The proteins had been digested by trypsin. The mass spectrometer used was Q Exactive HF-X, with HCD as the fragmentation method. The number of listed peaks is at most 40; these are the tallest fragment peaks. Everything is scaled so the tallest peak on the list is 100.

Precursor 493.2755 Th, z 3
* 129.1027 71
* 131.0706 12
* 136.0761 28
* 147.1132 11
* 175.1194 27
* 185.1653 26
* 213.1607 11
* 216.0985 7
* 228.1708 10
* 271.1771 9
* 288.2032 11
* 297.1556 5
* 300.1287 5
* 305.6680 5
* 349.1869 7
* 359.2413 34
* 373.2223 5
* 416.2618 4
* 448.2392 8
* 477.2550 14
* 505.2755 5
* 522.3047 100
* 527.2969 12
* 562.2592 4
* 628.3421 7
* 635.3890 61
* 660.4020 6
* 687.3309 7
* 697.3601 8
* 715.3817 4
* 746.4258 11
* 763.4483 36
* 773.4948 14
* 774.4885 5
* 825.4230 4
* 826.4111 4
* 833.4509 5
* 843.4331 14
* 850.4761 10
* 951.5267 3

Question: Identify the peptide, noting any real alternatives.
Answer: VKGGGQTSQIYAIR 95%

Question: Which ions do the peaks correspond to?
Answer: Y immonium 136.0761, y1 175.1194, int. SQ 216.0985, b2 228.1708, y2-NH3 271.1771, y2 288.2032, int. GGGQ 300.1287, b7-H2O++ 305.6680, b8-H2O++ 349.1869, y3 359.2413, y4-NH3 505.2755, y4 522.3047, b6 527.2969, b7 628.3421, y5 635.3890, b8-H2O 697.3601, b8 715.3817, y6-NH3 746.4258, y6 763.4483, b9-H2O 825.4230, b9-NH3 826.4111, y7-NH3 833.4509, b9 843.4331, y7 850.4761, y8 951.5267

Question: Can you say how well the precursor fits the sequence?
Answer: Referenced to the computed m/z of 493.2756, the error is -0.1 ppm.

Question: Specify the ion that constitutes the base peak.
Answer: Peak m/z 522.3047 -> y4: the last 4 residues (YAIR), charge 1+.

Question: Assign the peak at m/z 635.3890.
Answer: The ion at m/z 635.3890 is y5, corresponding to the last 5 residues (IYAIR), charge 1+.